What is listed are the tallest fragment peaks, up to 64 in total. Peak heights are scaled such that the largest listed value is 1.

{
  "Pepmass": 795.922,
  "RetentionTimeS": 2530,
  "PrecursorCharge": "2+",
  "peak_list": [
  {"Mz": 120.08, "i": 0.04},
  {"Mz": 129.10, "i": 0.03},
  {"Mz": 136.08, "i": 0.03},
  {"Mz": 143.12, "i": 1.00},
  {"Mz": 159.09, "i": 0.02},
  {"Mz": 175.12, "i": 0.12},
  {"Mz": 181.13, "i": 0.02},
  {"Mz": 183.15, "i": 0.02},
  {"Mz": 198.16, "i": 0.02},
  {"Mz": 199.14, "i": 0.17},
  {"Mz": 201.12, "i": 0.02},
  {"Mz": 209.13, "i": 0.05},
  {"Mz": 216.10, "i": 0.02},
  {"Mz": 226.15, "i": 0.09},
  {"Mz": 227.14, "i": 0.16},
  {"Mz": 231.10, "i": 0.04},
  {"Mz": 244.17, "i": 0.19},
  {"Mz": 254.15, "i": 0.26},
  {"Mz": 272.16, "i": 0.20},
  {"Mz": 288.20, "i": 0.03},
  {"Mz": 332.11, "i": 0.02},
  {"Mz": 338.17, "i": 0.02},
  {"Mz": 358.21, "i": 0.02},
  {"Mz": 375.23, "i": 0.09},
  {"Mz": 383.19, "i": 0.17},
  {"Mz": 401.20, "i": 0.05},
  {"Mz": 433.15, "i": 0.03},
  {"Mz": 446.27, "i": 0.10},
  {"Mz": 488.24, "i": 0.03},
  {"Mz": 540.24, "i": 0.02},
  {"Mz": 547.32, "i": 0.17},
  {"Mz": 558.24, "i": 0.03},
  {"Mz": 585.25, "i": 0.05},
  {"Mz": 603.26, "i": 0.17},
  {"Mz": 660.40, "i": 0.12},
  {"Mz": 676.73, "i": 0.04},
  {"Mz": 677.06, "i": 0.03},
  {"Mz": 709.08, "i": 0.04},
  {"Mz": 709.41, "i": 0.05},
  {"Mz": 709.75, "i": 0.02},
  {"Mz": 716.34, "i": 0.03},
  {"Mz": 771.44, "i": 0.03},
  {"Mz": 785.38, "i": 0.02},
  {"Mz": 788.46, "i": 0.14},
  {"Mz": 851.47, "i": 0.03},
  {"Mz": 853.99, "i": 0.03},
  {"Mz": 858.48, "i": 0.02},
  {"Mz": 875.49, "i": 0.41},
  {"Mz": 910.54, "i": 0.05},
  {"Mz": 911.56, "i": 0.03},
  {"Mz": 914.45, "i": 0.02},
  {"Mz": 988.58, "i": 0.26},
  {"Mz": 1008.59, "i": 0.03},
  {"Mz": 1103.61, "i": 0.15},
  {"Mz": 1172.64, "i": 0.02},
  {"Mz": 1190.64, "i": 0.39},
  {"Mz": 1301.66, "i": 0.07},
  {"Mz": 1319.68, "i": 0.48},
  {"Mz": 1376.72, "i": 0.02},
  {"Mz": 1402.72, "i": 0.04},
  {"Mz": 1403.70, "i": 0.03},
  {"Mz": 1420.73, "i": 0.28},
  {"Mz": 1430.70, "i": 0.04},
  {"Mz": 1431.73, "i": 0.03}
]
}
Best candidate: [+57.0215]-ITESDLSQLTASIR (confidence 0.75); or something else (confidence 0.25)
Measured neutral mass: 1589.829 Da
Matched peaks: {"y1 +R": 175.12, "y2 +I": 288.20, "y3 +S": 375.23, "y4 +A": 446.27, "y5 +T": 547.32, "y6 +L": 660.40, "y7 +Q": 788.46, "y8 +S": 875.49, "y9 +L": 988.58, "y10 +D": 1103.61, "y11 +S": 1190.64, "y12 +E": 1319.68, "y13 +T": 1420.73, "b2 +[+57.0215]-IT": 272.16, "b3 +E": 401.20, "b4 +S": 488.24, "b5 +D": 603.26, "b6 +L": 716.34, "y3-NH3": 358.21, "y7-NH3": 771.44, "y12-H2O": 1301.66, "y13-H2O": 1402.72, "y13-NH3": 1403.70, "b2-H2O": 254.15, "b3-H2O": 383.19, "b5-H2O": 585.25, "a1": 143.12, "a2": 244.17, "internal LS": 201.12, "internal SQ": 216.10, "internal TE": 231.10, "internal TESD": 433.15}

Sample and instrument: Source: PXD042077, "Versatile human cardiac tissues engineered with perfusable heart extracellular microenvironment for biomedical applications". The sample analysed here came from Sus scrofa domesticus. Experimental condition: material: decellularized heart extracellular matrix hydrogel. The protein sample was treated with trypsin for digestion. The peptide ions were fragmented by HCD; the mass spectrometer was Q Exactive HF.